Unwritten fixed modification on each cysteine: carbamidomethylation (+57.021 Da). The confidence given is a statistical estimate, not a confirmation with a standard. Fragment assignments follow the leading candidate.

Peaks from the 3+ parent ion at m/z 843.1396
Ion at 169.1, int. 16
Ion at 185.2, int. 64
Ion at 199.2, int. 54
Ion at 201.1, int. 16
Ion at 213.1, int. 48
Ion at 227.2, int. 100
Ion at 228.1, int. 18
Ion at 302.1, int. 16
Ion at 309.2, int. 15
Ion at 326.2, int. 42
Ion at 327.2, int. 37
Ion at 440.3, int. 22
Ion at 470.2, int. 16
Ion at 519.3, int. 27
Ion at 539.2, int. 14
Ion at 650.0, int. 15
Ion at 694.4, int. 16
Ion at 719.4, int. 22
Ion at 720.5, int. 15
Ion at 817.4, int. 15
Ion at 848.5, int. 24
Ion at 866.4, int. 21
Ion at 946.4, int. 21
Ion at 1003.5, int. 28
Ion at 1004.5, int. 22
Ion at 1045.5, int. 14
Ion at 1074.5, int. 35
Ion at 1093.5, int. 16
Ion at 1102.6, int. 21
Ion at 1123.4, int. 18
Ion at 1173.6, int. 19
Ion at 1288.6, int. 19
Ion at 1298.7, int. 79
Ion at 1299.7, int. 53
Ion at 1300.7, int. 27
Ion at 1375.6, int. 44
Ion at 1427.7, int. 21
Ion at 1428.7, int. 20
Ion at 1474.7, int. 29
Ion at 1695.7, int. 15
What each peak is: nothing assigned
Top hit: unassigned
Neutral mass: 2526.397 Da

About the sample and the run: The sample analysed here came from Homo sapiens. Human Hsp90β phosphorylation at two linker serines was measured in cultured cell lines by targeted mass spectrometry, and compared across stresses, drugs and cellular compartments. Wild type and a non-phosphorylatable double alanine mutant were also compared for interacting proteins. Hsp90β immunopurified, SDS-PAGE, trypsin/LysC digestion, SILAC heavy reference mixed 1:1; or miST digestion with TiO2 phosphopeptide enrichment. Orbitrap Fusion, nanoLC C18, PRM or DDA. Measurements were performed with Orbitrap Fusion as the instrument. Fragments were measured at unit resolution, so match them within 0.5 m/z.